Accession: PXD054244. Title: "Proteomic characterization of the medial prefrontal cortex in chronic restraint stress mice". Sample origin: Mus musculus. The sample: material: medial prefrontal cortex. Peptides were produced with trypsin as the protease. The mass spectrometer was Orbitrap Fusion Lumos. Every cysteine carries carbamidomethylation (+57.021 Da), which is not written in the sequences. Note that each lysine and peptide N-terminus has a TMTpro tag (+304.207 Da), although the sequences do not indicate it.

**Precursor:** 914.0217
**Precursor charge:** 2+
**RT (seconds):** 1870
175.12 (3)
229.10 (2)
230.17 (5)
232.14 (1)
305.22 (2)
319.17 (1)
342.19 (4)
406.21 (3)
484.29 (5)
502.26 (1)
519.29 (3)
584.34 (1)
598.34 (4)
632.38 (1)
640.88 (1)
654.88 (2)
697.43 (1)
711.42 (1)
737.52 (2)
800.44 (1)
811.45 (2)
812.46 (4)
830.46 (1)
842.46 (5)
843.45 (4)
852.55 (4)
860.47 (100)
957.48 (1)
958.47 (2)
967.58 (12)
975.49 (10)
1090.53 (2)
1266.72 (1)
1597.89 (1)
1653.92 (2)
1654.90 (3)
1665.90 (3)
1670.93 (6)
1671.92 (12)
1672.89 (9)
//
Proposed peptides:
#1 KDDPMLLSSGR [high]
Calculated mass: 1826.0217 Da
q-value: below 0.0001
Protein's organism: Mus musculus
Neutral mass: 1826.029 Da
Assignments: 175.12 y1, 229.10 internal PM, 232.14 y2, 305.22 whole tag, 319.17 y3, 342.19 internal PML, 406.21 y4, 502.26 y5-NH3, 519.29 y5, 598.34 b5^2+, 632.38 y6, 654.88 b6^2+, 711.42 b7^2+, 737.52 b1, 842.46 y8-H2O, 843.45 y8-NH3, 852.55 b2, 860.47 y8, 957.48 y9-H2O, 958.47 y9-NH3, 967.58 b3, 975.49 y9, 1090.53 y10